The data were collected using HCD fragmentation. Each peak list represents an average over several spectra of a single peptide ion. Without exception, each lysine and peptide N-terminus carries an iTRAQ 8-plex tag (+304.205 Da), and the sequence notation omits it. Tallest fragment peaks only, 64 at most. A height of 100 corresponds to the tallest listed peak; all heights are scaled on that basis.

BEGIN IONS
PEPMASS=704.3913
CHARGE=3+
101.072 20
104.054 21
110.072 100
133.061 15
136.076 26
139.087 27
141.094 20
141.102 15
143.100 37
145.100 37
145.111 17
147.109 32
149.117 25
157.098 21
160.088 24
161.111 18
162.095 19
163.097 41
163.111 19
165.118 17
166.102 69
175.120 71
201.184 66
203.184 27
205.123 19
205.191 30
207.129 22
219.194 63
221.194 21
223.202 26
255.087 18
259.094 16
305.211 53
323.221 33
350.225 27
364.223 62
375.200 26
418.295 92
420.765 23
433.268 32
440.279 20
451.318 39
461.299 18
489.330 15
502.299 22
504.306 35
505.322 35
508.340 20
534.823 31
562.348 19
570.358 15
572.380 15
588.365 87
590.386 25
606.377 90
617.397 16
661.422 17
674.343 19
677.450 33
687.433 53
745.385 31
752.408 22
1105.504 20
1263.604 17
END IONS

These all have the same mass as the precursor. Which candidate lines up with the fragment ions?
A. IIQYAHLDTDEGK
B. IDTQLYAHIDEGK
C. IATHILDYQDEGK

The answer is C, IATHILDYQDEGK.

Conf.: almost certain
Peaks accounted for: 101.072 is imm Q | 110.072 is imm H | 136.076 is imm Y | 305.211 is intact tag | 364.223 is b4(2+) | 418.295 is b1 | 420.765 is b5(2+) | 451.318 is y1 | 489.330 is b2 | 508.340 is y2 | 534.823 is b7(2+) | 590.386 is b3 | 752.408 is y4